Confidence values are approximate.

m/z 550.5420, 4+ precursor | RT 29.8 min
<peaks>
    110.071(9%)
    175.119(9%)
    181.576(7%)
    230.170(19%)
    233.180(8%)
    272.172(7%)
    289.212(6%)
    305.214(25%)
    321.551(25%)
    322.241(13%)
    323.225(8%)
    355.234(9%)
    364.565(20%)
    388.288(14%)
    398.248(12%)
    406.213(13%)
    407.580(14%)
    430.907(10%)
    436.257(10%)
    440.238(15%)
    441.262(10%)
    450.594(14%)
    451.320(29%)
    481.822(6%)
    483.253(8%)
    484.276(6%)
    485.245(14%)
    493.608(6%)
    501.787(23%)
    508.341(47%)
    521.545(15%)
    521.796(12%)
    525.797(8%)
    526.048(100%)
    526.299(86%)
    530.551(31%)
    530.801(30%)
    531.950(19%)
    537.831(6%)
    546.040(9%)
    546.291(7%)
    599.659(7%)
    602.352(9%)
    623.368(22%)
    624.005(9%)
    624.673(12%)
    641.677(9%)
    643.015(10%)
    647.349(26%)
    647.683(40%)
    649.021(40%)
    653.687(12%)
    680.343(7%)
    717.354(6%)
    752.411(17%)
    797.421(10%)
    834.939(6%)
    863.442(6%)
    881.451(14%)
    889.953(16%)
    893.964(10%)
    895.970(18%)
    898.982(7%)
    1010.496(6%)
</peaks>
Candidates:
  [+304.2071]-RK[+304.2071]S[+79.9663]EEEEDGK[+304.2071] 0.99
Mods: a TMTpro tag on the N-terminus, a TMTpro tag on K2, phosphorylation on S3 and a TMTpro tag on K10
Formula: C71[13C]21H155N18[15N]6O34P
Calculated monoisotopic mass: 2198.1402 Da
Intensity explained: 39%
Source protein: DNA topoisomerase 1 (Top1, Q04750)
Order not shown by the fragments: R1-E4
What each peak is: 305.214 (cleaved tag) | 440.238 (b(5) 3+) | 451.320 (y(1)) | 481.822 (b(3)-H3PO4 2+) | 483.253 (b(6) 3+) | 508.341 (y(2)) | 526.048 (p-H3PO4 4+) | 526.299 (p-H3PO4 4+ 13C) | 546.040 (p-H2O 4+) | 546.291 (p-NH3 4+) | 623.368 (y(3)) | 752.411 (y(4)) | 797.421 (b(8)-H3PO4 2+) | 863.442 (y(5)-H2O) | 881.451 (y(5)) | 1010.496 (y(6))

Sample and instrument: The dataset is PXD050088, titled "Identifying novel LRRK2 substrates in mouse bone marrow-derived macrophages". Organism: Mus musculus. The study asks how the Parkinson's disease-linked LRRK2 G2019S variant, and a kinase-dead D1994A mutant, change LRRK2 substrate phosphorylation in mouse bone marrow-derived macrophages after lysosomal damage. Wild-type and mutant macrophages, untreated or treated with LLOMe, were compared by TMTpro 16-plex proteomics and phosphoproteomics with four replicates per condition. Sample conditions: material: bone marrow-derived macrophages. Proteolysis was carried out with trypsin. Spectra were recorded on Orbitrap Eclipse using HCD fragmentation.